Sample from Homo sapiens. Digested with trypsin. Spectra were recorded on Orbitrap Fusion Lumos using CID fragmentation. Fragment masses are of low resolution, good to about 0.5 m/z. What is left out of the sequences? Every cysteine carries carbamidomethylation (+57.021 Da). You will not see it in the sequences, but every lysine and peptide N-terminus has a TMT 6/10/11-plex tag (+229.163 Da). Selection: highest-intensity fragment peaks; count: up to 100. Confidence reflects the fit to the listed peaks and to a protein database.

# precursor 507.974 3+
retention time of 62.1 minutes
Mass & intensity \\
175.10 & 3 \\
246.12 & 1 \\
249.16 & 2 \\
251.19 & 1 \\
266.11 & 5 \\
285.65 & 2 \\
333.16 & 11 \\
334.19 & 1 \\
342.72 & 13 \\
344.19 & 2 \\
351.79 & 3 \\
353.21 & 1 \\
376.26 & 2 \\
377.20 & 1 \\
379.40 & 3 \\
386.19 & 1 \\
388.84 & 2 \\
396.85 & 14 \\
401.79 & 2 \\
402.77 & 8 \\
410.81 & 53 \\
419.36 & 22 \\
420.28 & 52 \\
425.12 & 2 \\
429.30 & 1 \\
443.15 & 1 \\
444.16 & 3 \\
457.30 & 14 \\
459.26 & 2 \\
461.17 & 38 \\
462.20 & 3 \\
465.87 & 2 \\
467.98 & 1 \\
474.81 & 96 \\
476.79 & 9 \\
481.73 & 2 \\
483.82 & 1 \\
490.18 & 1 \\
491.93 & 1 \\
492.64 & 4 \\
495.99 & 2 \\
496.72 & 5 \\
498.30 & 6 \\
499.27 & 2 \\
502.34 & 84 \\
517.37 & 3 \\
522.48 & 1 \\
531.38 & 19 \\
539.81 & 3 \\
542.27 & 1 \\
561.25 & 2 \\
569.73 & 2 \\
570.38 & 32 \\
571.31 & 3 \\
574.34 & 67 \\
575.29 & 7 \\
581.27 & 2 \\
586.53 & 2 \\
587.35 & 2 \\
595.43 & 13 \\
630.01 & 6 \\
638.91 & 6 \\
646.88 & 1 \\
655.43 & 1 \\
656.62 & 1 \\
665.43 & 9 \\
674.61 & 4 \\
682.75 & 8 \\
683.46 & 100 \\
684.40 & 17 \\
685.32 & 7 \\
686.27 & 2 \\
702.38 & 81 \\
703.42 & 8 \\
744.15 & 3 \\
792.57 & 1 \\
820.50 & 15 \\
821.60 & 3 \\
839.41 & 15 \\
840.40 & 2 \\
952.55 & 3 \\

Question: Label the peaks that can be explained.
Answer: 175.10 -> y1 | 333.16 -> y3 | 461.17 -> y4 | 574.34 -> y5 | 702.38 -> y6 | 351.79 -> y6^2 | 839.41 -> y7 | 420.28 -> y7^2 | 952.55 -> y8 | 476.79 -> y8^2 | 344.19 -> b1 | 457.30 -> b2 | 570.38 -> b3 | 683.46 -> b4 | 820.50 -> b5 | 410.81 -> b5^2 | 474.81 -> b6^2 | 531.38 -> b7^2 | 595.43 -> b8^2 | 638.91 -> b9^2 | 674.61 -> b10^2 | 444.16 -> y4-17 | 630.01 -> b9-18^2 | 342.72 -> y6-18^2 or b4^2 | 665.43 -> b4-18 or b10-18^2 | 502.34 -> precursor-18^3 | 462.20 -> y4 M+1 | 571.31 -> b3 M+1 | 575.29 -> y5 M+1 | 684.40 -> b4 M+1 | 703.42 -> y6 M+1 | 821.60 -> b5 M+1 | 840.40 -> y7 M+1

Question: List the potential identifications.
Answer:
* NILLHQLQSAR, probability 0.99